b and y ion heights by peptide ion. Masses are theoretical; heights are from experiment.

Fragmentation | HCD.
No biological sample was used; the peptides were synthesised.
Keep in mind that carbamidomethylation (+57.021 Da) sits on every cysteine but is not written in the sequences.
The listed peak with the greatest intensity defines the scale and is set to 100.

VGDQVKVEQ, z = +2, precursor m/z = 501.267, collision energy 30
147.076	49	y_1
157.097	40	b_2
272.124	23	b_3
276.119	12	y_2
400.183	34	b_4
499.251	16	b_5
503.282	47	y_4
602.351	50	y_5
627.346	30	b_6
726.414	17	b_7
730.409	22	y_6
845.436	29	y_7
855.457	45	b_8
902.458	100	y_8

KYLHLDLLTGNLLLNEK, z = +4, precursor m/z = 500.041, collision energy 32
147.113	5	y_1
252.145	3	y_4^2
276.155	12	y_2
308.687	4	y_5^2
385.713	5	b_6^2
390.198	28	y_3
405.250	2	b_3
442.255	18	b_7^2
498.797	19	b_8^2
503.282	100	y_4
542.309	5	b_4
549.321	19	b_9^2
569.333	5	y_15^3
577.832	15	b_10^2
616.366	52	y_5
634.854	33	b_11^2
655.393	5	b_5
691.396	11	b_12^2
729.451	7	y_6
770.420	7	b_6
883.504	12	b_7
996.588	13	b_8
1154.657	7	b_10
1268.700	4	b_11

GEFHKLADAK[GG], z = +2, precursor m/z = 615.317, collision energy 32
187.071	19	b_2
261.156	100	y_1
300.150	4	b_5^2
332.193	49	y_2
334.140	3	b_3
447.220	17	y_3
448.751	18	y_7^2
449.725	3	b_8^2
471.199	35	b_4
485.243	4	b_9^2
518.257	11	y_4
522.285	23	y_8^2
586.807	81	y_9^2
599.294	38	b_5
631.341	12	y_5
712.378	42	b_6
759.436	33	y_6
783.415	42	b_7
896.495	21	y_7
898.442	54	b_8
969.479	42	b_9
1043.563	7	y_8

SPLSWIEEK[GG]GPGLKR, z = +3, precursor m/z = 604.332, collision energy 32
175.119	18	y_1
185.092	37	b_2
285.690	6	y_5^2
298.176	22	b_3
303.214	6	y_2
314.200	6	y_6^2
385.208	11	b_4
416.298	2	y_3
435.269	11	y_7^2
499.791	9	y_8^2
564.312	21	y_9^2
570.372	24	y_5
620.854	42	y_10^2
627.394	60	y_6
684.372	3	b_6
713.894	43	y_11^2
757.410	100	y_12^2
813.952	46	y_13^2
862.478	5	y_14^2
869.532	19	y_7
998.574	20	y_8
1127.617	28	y_9
1240.701	9	y_10

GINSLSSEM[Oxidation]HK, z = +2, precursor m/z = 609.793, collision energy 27
147.113	4	y_1
171.113	17	b_2
284.172	6	y_2
285.156	17	b_3
372.188	20	b_4
424.203	3	y_7^2
431.207	7	y_3
467.719	7	y_8^2
485.272	7	b_5
524.740	79	y_9^2
560.250	6	y_4
572.304	3	b_6
581.282	3	y_10^2
647.282	23	y_5
734.314	100	y_6
847.398	27	y_7
934.430	29	y_8
935.414	9	b_9
1048.473	26	y_9
1072.473	3	b_10

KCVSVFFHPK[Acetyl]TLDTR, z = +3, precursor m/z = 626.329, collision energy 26
175.119	1	y_1
276.167	100	y_2
289.133	7	b_2
388.201	5	b_3
436.745	34	y_7^2
503.252	8	b_8^2
505.275	6	y_8^2
574.302	3	b_5
578.809	3	y_9^2
605.325	4	y_5
636.832	5	b_10^2
652.343	7	y_10^2
687.355	2	b_11^2
701.878	4	y_11^2
721.370	4	b_6
745.394	29	y_12^2
775.431	1	y_6
794.928	40	y_13^2
801.411	97	b_13^2
868.439	10	b_7
872.484	31	y_7
874.943	69	y_14^2
1005.497	19	b_8
1009.543	6	y_8
1156.611	1	y_9
1303.679	1	y_10

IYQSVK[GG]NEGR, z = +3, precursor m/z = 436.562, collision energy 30
175.119	27	y_1
181.095	32	y_3^2
232.140	37	y_2
277.155	13	b_2
359.186	21	y_5^2
361.183	22	y_3
405.213	8	b_3
408.720	9	y_6^2
452.236	11	y_7^2
475.226	100	y_4
492.245	8	b_4
597.797	31	y_9^2
717.364	62	y_5
816.432	16	y_6
903.464	76	y_7

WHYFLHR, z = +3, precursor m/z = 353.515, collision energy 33
156.593	13	y_2^2
175.119	100	y_1
213.135	3	y_3^2
244.108	2	b_3^2
312.178	62	y_2
324.146	19	b_2
368.200	2	y_5^2
425.262	28	y_3
436.730	8	y_6^2
487.209	12	b_3
572.330	37	y_4
735.394	28	y_5

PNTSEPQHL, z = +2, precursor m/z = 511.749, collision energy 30
212.103	100	b_2
269.161	74	y_2
313.151	30	b_3
400.183	7	b_4
446.201	31	b_8^2
494.272	94	y_4
529.225	22	b_5
623.315	15	y_5
710.347	40	y_6
754.337	19	b_7
811.394	88	y_7
891.396	7	b_8
925.437	65	y_8

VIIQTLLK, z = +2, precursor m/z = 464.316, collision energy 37
147.113	37	y_1
213.160	100	b_2
260.197	54	y_2
326.244	4	b_3
373.281	33	y_3
474.329	59	y_4
602.387	32	y_5
715.471	78	y_6
828.555	11	y_7

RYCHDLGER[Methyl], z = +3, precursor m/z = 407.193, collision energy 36
189.135	69	y_1
240.605	1	b_3^2
302.158	2	y_5^2
309.134	33	b_4^2
318.177	8	y_2
320.172	37	b_2
366.648	64	b_5^2
370.688	6	y_6^2
375.199	85	y_3
423.190	3	b_6^2
450.703	2	y_7^2
451.701	2	b_7^2
480.202	100	b_3
488.283	94	y_4
603.310	58	y_5
617.261	14	b_4
732.288	14	b_5
740.369	4	y_6

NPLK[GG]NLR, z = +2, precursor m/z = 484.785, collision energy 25
175.119	6	y_1
212.103	6	b_2
288.203	3	y_2
325.187	8	b_3
379.238	16	y_5^2
402.246	19	y_3
427.764	100	y_6^2
567.325	4	b_4
644.384	24	y_4
757.468	14	y_5
794.452	2	b_6
854.521	5	y_6

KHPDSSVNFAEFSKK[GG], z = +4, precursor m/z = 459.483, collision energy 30
131.081	1	y_1^2
239.624	2	b_4^2
261.156	31	y_1
266.161	36	b_2
283.140	6	b_5^2
312.179	4	y_4^2
326.656	18	b_6^2
376.190	25	b_7^2
389.251	32	y_2
412.219	2	y_6^2
433.212	100	b_8^2
453.230	2	y_11^3
476.283	65	y_3
478.241	8	b_4
485.753	12	y_7^2
506.746	38	b_9^2
542.265	12	b_10^2
565.273	9	b_5
606.786	4	b_11^2
623.351	78	y_4
652.305	61	b_6
751.373	28	b_7
752.394	76	y_5
823.431	43	y_6
865.416	42	b_8
970.499	9	y_7
1012.485	3	b_9

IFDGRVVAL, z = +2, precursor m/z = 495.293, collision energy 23
132.102	5	y_1
203.139	6	y_2
261.160	25	b_2
394.227	1	b_7^2
429.745	3	b_8^2
438.751	9	y_8^2
614.398	4	y_6
729.425	100	y_7
787.446	7	b_7
858.483	6	b_8
876.494	34	y_8